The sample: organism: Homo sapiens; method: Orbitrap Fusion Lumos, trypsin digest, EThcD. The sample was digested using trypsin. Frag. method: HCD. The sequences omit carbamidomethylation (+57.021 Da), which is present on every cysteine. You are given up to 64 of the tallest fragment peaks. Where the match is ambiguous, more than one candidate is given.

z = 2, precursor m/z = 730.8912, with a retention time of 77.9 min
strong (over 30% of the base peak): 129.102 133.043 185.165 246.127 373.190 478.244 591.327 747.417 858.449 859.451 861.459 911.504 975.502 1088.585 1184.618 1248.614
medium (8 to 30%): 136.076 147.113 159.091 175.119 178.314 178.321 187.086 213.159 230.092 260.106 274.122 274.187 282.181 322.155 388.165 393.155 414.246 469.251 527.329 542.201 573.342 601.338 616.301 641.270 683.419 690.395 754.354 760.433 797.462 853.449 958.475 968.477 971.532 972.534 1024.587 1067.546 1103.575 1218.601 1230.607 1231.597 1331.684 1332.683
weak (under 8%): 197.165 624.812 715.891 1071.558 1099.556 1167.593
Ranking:
1. IVCLNNGVLGM(+15.99)VR	99%
Monoisotopic mass: 1459.7639 Da
Share of listed intensity explained: 62%
Bond coverage: 10 of 12
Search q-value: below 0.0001
Precursor neutral mass: 1459.768 Da
Assignments:
* 975.502 = y9
* 373.190 = b3
* 591.327 = y5
* 1248.614 = y11
* 747.417 = y7
* 478.244 = y4
* 861.459 = y8
* 185.165 = a2
* 1088.585 = y10
* 911.504 = y9-CH4SO
* 1184.618 = y11-CH4SO
* 246.127 = int. CL-CO
* 133.043 = immonium C(cam)
* 1024.587 = y10-CH4SO
* 213.159 = b2
* 274.122 = int. CL
* 683.419 = y7-CH4SO
* 527.329 = y5-CH4SO
* 958.475 = y9-NH3
* 1231.597 = y11-NH3
* 690.395 = y6
* 175.119 = y1
* 388.165 = int. CLN
* 414.246 = y4-CH4SO
* 260.106 = int. VC
* 616.301 = y11-NH3^2
* 274.187 = y2
* 754.354 = b7-NH3
* 1071.558 = y10-NH3
* 624.812 = y11^2
Probable co-eluting peptide: KLDMIPVECVVR [z=2] - b5 601.338, b7 797.462, y7 858.449, y8 971.532